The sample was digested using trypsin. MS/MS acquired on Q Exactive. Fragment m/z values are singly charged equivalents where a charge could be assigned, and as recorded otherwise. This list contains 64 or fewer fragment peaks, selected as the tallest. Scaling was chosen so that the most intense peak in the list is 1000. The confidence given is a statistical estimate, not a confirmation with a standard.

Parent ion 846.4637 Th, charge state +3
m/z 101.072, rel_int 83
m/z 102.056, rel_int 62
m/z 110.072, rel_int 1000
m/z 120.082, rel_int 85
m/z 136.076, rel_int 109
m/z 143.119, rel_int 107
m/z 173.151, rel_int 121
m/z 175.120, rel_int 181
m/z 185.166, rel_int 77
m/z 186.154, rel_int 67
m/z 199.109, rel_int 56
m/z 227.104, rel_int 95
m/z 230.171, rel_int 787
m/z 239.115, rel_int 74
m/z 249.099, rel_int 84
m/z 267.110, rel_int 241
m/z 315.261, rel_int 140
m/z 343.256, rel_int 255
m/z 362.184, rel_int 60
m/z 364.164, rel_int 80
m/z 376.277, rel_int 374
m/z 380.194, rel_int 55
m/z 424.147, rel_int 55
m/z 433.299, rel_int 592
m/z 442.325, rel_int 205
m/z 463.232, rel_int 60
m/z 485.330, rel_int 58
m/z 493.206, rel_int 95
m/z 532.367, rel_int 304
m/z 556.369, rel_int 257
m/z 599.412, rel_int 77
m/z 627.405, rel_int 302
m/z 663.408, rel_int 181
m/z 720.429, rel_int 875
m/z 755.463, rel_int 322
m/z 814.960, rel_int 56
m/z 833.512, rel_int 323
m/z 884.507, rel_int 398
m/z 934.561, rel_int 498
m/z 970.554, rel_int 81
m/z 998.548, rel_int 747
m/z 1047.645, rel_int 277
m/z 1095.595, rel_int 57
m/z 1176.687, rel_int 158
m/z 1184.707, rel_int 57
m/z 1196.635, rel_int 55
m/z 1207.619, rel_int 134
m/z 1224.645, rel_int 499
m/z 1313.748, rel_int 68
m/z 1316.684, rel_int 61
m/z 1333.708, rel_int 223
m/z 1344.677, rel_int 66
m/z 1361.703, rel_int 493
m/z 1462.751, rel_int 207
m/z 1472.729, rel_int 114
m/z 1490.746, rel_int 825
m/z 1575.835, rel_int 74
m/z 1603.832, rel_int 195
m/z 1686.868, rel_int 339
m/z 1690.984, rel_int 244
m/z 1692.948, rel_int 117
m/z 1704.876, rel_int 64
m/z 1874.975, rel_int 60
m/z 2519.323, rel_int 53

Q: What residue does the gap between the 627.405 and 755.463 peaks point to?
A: The observed gap, 128.058, agrees with the residue mass of glutamine (Q), 128.059.

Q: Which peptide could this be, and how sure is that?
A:
1) [TMT6plex]-LVNAQENPEHEITIGMVGK[TMT6plex] (very high)

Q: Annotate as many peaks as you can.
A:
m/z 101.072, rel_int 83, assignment immonium Q
m/z 102.056, rel_int 62, assignment immonium E
m/z 110.072, rel_int 1000, assignment immonium H
m/z 120.082, rel_int 85, assignment n/a
m/z 136.076, rel_int 109, assignment n/a
m/z 143.119, rel_int 107, assignment n/a
m/z 173.151, rel_int 121, assignment n/a
m/z 175.120, rel_int 181, assignment n/a
m/z 185.166, rel_int 77, assignment n/a
m/z 186.154, rel_int 67, assignment n/a
m/z 199.109, rel_int 56, assignment internal-PE-CO
m/z 227.104, rel_int 95, assignment internal-PE
m/z 230.171, rel_int 787, assignment whole tag
m/z 239.115, rel_int 74, assignment internal-EH-CO
m/z 249.099, rel_int 84, assignment internal-EH-H2O
m/z 267.110, rel_int 241, assignment internal-EH
m/z 315.261, rel_int 140, assignment a1
m/z 343.256, rel_int 255, assignment b1
m/z 362.184, rel_int 60, assignment internal-HEI-H2O
m/z 364.164, rel_int 80, assignment internal-PEH
m/z 376.277, rel_int 374, assignment y1
m/z 380.194, rel_int 55, assignment internal-HEI
m/z 424.147, rel_int 55, assignment n/a
m/z 433.299, rel_int 592, assignment y2
m/z 442.325, rel_int 205, assignment b2
m/z 463.232, rel_int 60, assignment n/a
m/z 485.330, rel_int 58, assignment n/a
m/z 493.206, rel_int 95, assignment internal-PEHE
m/z 532.367, rel_int 304, assignment y3
m/z 556.369, rel_int 257, assignment b3
m/z 599.412, rel_int 77, assignment a4
m/z 627.405, rel_int 302, assignment b4
m/z 663.408, rel_int 181, assignment y4
m/z 720.429, rel_int 875, assignment y5
m/z 755.463, rel_int 322, assignment b5
m/z 814.960, rel_int 56, assignment n/a
m/z 833.512, rel_int 323, assignment y6
m/z 884.507, rel_int 398, assignment b6
m/z 934.561, rel_int 498, assignment y7
m/z 970.554, rel_int 81, assignment a7
m/z 998.548, rel_int 747, assignment b7
m/z 1047.645, rel_int 277, assignment y8
m/z 1095.595, rel_int 57, assignment b8
m/z 1176.687, rel_int 158, assignment y9
m/z 1184.707, rel_int 57, assignment n/a
m/z 1196.635, rel_int 55, assignment n/a
m/z 1207.619, rel_int 134, assignment b9-NH3
m/z 1224.645, rel_int 499, assignment b9
m/z 1313.748, rel_int 68, assignment y10
m/z 1316.684, rel_int 61, assignment n/a
m/z 1333.708, rel_int 223, assignment a10
m/z 1344.677, rel_int 66, assignment b10-NH3
m/z 1361.703, rel_int 493, assignment b10
m/z 1462.751, rel_int 207, assignment a11
m/z 1472.729, rel_int 114, assignment b11-H2O
m/z 1490.746, rel_int 825, assignment b11
m/z 1575.835, rel_int 74, assignment a12
m/z 1603.832, rel_int 195, assignment b12
m/z 1686.868, rel_int 339, assignment b13-H2O
m/z 1690.984, rel_int 244, assignment n/a
m/z 1692.948, rel_int 117, assignment n/a
m/z 1704.876, rel_int 64, assignment b13
m/z 1874.975, rel_int 60, assignment b15
m/z 2519.323, rel_int 53, assignment n/a